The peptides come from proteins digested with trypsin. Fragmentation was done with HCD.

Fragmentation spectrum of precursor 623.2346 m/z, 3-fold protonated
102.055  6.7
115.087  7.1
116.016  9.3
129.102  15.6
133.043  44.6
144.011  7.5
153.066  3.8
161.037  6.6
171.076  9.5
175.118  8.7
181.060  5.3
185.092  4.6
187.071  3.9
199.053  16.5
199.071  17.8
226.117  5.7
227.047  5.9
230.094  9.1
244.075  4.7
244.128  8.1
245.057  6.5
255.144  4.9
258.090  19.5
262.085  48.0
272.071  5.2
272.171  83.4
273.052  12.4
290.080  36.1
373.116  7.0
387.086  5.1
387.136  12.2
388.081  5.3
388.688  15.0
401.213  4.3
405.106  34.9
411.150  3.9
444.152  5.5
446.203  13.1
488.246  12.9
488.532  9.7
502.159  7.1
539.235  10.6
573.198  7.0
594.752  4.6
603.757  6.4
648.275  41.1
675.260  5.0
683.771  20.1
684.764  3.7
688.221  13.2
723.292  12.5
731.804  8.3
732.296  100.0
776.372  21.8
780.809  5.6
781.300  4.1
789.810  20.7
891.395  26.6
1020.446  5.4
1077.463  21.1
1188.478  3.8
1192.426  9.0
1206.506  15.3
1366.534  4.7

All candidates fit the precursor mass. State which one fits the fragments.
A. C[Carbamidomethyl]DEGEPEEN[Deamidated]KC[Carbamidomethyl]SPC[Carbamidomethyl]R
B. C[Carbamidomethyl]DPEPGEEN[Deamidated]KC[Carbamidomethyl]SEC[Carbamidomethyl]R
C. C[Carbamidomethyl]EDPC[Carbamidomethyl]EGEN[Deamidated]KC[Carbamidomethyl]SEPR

Result: C, C[Carbamidomethyl]EDPC[Carbamidomethyl]EGEN[Deamidated]KC[Carbamidomethyl]SEPR. Matched ions (b and y): 4 for A, 5 for B and 21 for C.

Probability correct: 0.99
Labelled peaks: 102.055 imm E, 133.043 a1, 175.118 y1, 187.071 internal EG, 230.094 internal PC[Carbamidomethyl]-CO, 244.128 internal N[Deamidated]K, 255.144 y2-NH3, 258.090 internal PC[Carbamidomethyl], 262.085 a2, 272.071 b2-H2O, 272.171 y2, 290.080 b2, 373.116 internal DPC[Carbamidomethyl], 388.688 y6^2+, 401.213 y3, 405.106 b3, 444.152 internal PC[Carbamidomethyl]EG, 446.203 y7^2+, 488.246 y4, 488.532 y12^3+, 502.159 b4, 539.235 y9^2+, 573.198 internal PC[Carbamidomethyl]EGE, 594.752 y10-H2O^2+, 603.757 y10^2+, 648.275 y5, 675.260 y11-NH3^2+, 683.771 y11^2+, 688.221 internal PC[Carbamidomethyl]EGEN[Deamidated], 723.292 y12-H2O^2+, 732.296 y12^2+, 776.372 y6, 780.809 y13-H2O^2+, 781.300 y13-NH3^2+, 789.810 y13^2+, 891.395 y7, 1020.446 y8, 1077.463 y9, 1206.506 y10, 1366.534 y11